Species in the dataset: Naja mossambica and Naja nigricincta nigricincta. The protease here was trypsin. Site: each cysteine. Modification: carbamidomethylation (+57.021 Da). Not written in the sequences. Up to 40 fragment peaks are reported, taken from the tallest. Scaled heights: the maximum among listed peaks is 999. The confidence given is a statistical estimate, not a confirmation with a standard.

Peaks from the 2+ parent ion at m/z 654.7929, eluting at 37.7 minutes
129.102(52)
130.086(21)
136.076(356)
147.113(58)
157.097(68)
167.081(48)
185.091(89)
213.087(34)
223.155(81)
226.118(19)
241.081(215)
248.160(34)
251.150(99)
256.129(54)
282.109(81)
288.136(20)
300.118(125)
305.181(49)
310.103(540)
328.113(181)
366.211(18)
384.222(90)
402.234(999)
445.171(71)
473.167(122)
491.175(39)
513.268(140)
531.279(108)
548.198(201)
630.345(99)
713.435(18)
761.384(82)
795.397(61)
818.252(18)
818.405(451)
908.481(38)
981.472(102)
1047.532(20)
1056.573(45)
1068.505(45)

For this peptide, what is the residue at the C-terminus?
K = lysine.

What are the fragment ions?
129.10 is y1-H2O | 130.09 is y1-NH3 | 136.08 is imm Y | 147.11 is y1 | 185.09 is a2 | 213.09 is b2 | 248.16 is y2 | 256.13 is int PGT | 288.14 is int GMV | 300.12 is a3 | 305.18 is y3 | 310.10 is b3-H2O | 328.11 is b3 | 384.22 is y4-H2O | 402.23 is y4 | 473.17 is b4-H2O | 491.18 is b4 | 513.27 is y5-H2O | 531.28 is y5 | 548.20 is b5 | 630.35 is y6 | 761.38 is y7 | 818.41 is y8 | 981.47 is y9

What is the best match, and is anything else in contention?
DPN(+0.98)YGMVEPGTK
Estimated confidence: confident
Alternatives: none

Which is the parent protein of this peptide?
Uncharacterized protein (A0A8C6XIT1, Naja naja), residues 584 to 595; number of other genes with the same peptide: 5.

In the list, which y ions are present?
y1, y2, y3, y4, y5, y6, y7, y8 and y9.

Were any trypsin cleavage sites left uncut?
There are none.

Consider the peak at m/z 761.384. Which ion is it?
Ion y7 is the peak at m/z 761.384: the last 7 residues (MVEPGTK), charge 1+.